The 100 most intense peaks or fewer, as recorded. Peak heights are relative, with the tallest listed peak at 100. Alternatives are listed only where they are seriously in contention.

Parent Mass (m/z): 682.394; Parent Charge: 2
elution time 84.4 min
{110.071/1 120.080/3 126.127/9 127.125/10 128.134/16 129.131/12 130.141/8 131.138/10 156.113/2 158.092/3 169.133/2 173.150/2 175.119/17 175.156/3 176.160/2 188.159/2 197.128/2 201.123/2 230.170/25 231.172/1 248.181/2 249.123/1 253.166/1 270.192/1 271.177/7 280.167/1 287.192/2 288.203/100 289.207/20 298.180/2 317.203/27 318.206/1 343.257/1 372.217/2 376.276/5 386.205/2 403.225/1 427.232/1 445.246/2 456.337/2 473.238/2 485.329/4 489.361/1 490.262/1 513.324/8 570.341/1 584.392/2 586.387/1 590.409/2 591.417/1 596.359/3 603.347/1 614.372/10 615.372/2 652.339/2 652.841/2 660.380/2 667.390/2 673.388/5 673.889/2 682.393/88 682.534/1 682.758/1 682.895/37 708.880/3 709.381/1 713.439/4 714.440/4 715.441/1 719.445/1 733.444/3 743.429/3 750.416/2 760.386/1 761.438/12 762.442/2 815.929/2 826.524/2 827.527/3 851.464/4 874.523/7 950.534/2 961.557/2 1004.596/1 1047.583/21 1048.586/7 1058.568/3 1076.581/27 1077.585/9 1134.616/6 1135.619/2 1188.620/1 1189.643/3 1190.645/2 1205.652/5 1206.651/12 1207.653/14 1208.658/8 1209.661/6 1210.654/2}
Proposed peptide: [+229.1629]-SPVTFLSDLR, probability 0.99
Mods: a TMT 6/10/11-plex tag on the N-terminus | Intensity explained: 80% | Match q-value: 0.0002
Annotation:
| m/z | ion |
|---|---|
| 120.08 | imm F |
| 126.13 | reporter ion |
| 127.13 | reporter ion |
| 128.13 | reporter ion |
| 129.13 | reporter ion |
| 130.14 | reporter ion |
| 131.14 | reporter ion |
| 158.09 | y1-NH3 |
| 169.13 | internal PV-CO |
| 175.12 | y1 |
| 197.13 | internal PV |
| 201.12 | internal VT |
| 230.17 | tag ion |
| 231.17 | tag ion 13C |
| 249.12 | internal TF |
| 270.19 | y2-H2O |
| 271.18 | y2-NH3 |
| 288.20 | y2 |
| 289.21 | y2 13C |
| 317.20 | b1 |
| 318.21 | b1 13C |
| 386.21 | y3-NH3 |
| 445.25 | internal PVTF |
| 473.24 | y4-NH3 |
| 485.33 | a3 |
| 490.26 | y4 |
| 513.32 | b3 |
| 596.36 | b4-H2O |
| 603.35 | y5 |
| 614.37 | b4 |
| 615.37 | b4 13C |
| 673.39 | parent-H2O^2 |
| 673.89 | parent-H2O^2 13C |
| 682.39 | parent^2 |
| 682.90 | parent^2 13C |
| 733.44 | a5 |
| 743.43 | b5-H2O |
| 750.42 | y6 |
| 761.44 | b5 |
| 762.44 | b5 13C |
| 851.46 | y7 |
| 874.52 | b6 |
| 950.53 | y8 |
| 961.56 | b7 |
| 1047.58 | y9 |
| 1048.59 | a8 |
| 1058.57 | b8-H2O |
| 1076.58 | b8 |
| 1077.59 | b8 13C |

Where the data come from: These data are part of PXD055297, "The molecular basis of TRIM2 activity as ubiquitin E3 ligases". Species listed for the study: Homo sapiens and Mus musculus. Proteolysis: trypsin. Precursor fragmentation: HCD.